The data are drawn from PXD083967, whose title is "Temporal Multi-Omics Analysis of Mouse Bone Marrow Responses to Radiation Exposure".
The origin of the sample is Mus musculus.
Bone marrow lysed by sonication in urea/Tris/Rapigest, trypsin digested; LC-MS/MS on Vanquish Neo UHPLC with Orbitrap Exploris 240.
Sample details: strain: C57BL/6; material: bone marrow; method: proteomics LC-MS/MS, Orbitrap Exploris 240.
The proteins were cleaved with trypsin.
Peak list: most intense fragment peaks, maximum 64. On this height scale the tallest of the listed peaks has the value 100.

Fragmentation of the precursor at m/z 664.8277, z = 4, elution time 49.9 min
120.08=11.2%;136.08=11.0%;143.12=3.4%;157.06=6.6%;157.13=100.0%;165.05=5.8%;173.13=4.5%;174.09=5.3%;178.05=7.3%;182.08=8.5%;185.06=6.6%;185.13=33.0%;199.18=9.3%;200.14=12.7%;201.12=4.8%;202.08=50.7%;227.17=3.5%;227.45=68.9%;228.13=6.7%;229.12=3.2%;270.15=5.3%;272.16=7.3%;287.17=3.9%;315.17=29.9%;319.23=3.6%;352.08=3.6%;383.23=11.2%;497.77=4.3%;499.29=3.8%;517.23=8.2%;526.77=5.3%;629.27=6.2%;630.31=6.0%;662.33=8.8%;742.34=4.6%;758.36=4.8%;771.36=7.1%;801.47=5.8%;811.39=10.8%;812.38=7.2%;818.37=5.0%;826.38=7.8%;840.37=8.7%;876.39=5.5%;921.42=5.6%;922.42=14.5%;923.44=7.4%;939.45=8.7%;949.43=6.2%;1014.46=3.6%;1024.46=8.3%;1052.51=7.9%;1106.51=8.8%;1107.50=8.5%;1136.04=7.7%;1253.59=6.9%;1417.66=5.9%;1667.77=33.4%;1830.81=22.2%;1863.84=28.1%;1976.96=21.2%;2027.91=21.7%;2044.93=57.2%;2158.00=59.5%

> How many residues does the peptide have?
It contains 23 residues.

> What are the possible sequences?
ALSNLIDVYHNYSNIQGNHHALY
Confidence: near certain, 99%

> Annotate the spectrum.
y1 182.08, y7 811.39, y8 939.45, y9 1052.51, y9++ 526.77, y11 1253.59, y14 1667.77, y15 1830.81, y17 2044.93, y18 2158.00, y19++ 1136.04, b2 185.13, b3 272.16, b5 499.29, y8-NH3 922.42, y17-NH3 2027.91, y17-NH3++ 1014.46, a2 157.13, int LS-CO 173.13, int SN-CO 174.09, int LI-CO 199.18, int NL-CO 200.14, int LS 201.12, int SN 202.08, int LI 227.17, int NL 228.13, int ID 229.12, int LSN 315.17, Imm-Y 136.08

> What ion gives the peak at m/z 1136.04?
m/z 1136.04 corresponds to y19++, i.e. the last 19 residues (LIDVYHNYSNIQGNHHALY), charge 2+.

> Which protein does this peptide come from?
Protein S100-A8 (S100a8, P27005), residues 8 to 30.

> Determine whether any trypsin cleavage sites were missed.
None.

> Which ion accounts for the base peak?
Assignment for m/z 157.13: a2, i.e. the first 2 residues (AL), charge 1+, minus CO.